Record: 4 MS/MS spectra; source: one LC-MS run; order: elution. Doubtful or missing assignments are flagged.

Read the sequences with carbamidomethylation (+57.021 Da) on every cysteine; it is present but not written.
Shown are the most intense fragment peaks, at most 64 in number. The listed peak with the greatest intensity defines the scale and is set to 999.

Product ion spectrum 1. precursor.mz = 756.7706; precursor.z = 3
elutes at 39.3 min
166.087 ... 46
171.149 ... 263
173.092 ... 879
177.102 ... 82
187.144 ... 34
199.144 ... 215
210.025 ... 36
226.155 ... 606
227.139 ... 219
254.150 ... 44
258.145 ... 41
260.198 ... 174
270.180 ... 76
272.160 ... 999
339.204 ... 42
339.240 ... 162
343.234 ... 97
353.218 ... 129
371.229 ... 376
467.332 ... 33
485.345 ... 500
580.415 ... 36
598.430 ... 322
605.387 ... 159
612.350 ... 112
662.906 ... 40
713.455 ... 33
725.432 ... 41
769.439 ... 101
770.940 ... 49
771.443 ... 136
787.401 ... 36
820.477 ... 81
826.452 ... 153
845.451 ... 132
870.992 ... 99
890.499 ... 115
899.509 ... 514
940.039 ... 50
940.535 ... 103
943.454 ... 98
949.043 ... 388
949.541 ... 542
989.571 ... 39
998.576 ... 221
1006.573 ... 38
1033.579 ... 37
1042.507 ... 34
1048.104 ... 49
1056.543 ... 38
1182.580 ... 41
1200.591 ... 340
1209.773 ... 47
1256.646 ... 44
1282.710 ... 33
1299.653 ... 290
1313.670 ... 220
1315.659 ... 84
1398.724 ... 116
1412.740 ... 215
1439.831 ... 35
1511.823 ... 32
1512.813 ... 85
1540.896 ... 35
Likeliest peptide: TAVVVGTVTDDVRIQDIPKLK at M+1, probability 0.99
Peak identities:
166.087 ... 46 none
171.149 ... 263 int(VV-CO)
173.092 ... 879 b2
177.102 ... 82 none
187.144 ... 34 none
199.144 ... 215 int(VV)
210.025 ... 36 none
226.155 ... 606 int(PK)
227.139 ... 219 none
254.150 ... 44 b3-H2O
258.145 ... 41 int(VGT)
260.198 ... 174 y2
270.180 ... 76 int(AVV)
272.160 ... 999 b3
339.204 ... 42 none
339.240 ... 162 int(IPK)
343.234 ... 97 a4
353.218 ... 129 b4-H2O
371.229 ... 376 b4
467.332 ... 33 y4-H2O
485.345 ... 500 y4
580.415 ... 36 none
598.430 ... 322 y5
605.387 ... 159 y10^2
612.350 ... 112 none
662.906 ... 40 y11^2
713.455 ... 33 y6
725.432 ... 41 none
769.439 ... 101 none
770.940 ... 49 y13^2
771.443 ... 136 y13^2 13C
787.401 ... 36 none
820.477 ... 81 y14^2
826.452 ... 153 none
845.451 ... 132 none
870.992 ... 99 y15^2
890.499 ... 115 y16-H2O^2
899.509 ... 514 y16^2
940.039 ... 50 y17-H2O^2
940.535 ... 103 y17-NH3^2
943.454 ... 98 none
949.043 ... 388 y17^2
949.541 ... 542 y17^2 13C
989.571 ... 39 y18-H2O^2
998.576 ... 221 y18^2
1006.573 ... 38 none
1033.579 ... 37 none
1042.507 ... 34 none
1048.104 ... 49 y19^2
1056.543 ... 38 none
1182.580 ... 41 none
1200.591 ... 340 none
1209.773 ... 47 y10
1256.646 ... 44 none
1282.710 ... 33 none
1299.653 ... 290 none
1313.670 ... 220 none
1315.659 ... 84 none
1398.724 ... 116 none
1412.740 ... 215 none
1439.831 ... 35 y12
1511.823 ... 32 none
1512.813 ... 85 none
1540.896 ... 35 none

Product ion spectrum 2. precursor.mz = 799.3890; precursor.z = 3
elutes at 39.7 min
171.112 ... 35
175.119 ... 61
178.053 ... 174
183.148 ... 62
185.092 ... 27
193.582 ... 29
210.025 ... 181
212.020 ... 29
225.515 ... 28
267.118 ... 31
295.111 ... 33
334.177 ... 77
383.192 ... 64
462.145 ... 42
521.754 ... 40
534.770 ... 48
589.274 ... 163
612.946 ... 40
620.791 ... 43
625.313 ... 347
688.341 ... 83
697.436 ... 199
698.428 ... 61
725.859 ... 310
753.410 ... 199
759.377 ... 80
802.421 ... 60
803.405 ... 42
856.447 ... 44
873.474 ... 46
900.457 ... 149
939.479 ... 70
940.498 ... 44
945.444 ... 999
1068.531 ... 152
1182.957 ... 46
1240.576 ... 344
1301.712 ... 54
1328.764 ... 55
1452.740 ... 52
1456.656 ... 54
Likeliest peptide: RMATEVAADPLGDEWKGYMVR at M+1, probability 0.99
Peak identities:
171.112 ... 35 int(VA)
175.119 ... 61 y1
178.053 ... 174 none
183.148 ... 62 none
185.092 ... 27 none
193.582 ... 29 none
210.025 ... 181 none
212.020 ... 29 none
225.515 ... 28 none
267.118 ... 31 int(YM-CO)
295.111 ... 33 int(YM)
334.177 ... 77 none
383.192 ... 64 int(DPLG)
462.145 ... 42 none
521.754 ... 40 b10^2
534.770 ... 48 y8^2
589.274 ... 163 b5
612.946 ... 40 none
620.791 ... 43 y10^2
625.313 ... 347 y5
688.341 ... 83 b6
697.436 ... 199 none
698.428 ... 61 none
725.859 ... 310 y12^2
753.410 ... 199 y6
759.377 ... 80 b7
802.421 ... 60 none
803.405 ... 42 none
856.447 ... 44 none
873.474 ... 46 none
900.457 ... 149 none
939.479 ... 70 y7
940.498 ... 44 none
945.444 ... 999 b9
1068.531 ... 152 y8
1182.957 ... 46 none
1240.576 ... 344 y10
1301.712 ... 54 none
1328.764 ... 55 none
1452.740 ... 52 none
1456.656 ... 54 b14

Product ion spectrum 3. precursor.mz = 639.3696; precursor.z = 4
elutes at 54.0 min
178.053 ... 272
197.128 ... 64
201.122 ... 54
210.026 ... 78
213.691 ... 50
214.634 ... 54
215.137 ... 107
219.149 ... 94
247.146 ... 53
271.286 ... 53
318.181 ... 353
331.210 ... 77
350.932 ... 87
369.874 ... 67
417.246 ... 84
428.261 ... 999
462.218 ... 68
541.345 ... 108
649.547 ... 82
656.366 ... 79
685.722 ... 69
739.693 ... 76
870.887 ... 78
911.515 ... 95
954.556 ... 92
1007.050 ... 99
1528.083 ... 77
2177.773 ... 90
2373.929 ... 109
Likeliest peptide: GLFVIDDKGILRQITINDLPVGR at M+2, probability 0.85 or another sequence or form, probability 0.15
Peak identities:
178.053 ... 272 none
197.128 ... 64 int(PV)
201.122 ... 54 none
210.026 ... 78 none
213.691 ... 50 none
214.634 ... 54 y4^2
215.137 ... 107 int(IT)
219.149 ... 94 none
247.146 ... 53 none
271.286 ... 53 none
318.181 ... 353 b3
331.210 ... 77 y3
350.932 ... 87 none
369.874 ... 67 none
417.246 ... 84 b4
428.261 ... 999 y4
462.218 ... 68 none
541.345 ... 108 y5
649.547 ... 82 none
656.366 ... 79 y6
685.722 ... 69 none
739.693 ... 76 none
870.887 ... 78 none
911.515 ... 95 none
954.556 ... 92 y17^2
1007.050 ... 99 none
1528.083 ... 77 none
2177.773 ... 90 none
2373.929 ... 109 none

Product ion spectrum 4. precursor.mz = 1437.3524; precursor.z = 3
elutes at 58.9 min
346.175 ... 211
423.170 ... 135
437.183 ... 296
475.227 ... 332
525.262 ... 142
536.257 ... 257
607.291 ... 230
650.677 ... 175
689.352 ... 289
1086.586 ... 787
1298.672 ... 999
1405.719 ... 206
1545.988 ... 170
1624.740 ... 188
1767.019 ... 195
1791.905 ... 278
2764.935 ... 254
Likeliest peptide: LCYVALDFEQEMGTAASSSSLEKSYELPDGQVITIGNER at M+2, probability 0.30 or LCYVALDFENEMATAASSSSLEKSYELPDGQVITIGNER at M+2, probability 0.30 or another sequence or form, probability 0.40
More than one sequence is compatible with the scan.
Peak identities, assuming the first:
346.175 ... 211 none
423.170 ... 135 int(CYV)
437.183 ... 296 b3
475.227 ... 332 y4
525.262 ... 142 none
536.257 ... 257 b4
607.291 ... 230 b5
650.677 ... 175 none
689.352 ... 289 y6
1086.586 ... 787 y10
1298.672 ... 999 y12
1405.719 ... 206 none
1545.988 ... 170 none
1624.740 ... 188 none
1767.019 ... 195 none
1791.905 ... 278 none
2764.935 ... 254 none

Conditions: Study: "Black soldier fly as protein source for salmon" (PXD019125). Species: Salmo salar. Sample conditions: material: skin mucus; time: 7 weeks of feeding. The digest was prepared with trypsin. Mass spectrometer Q Exactive, fragmentation HCD.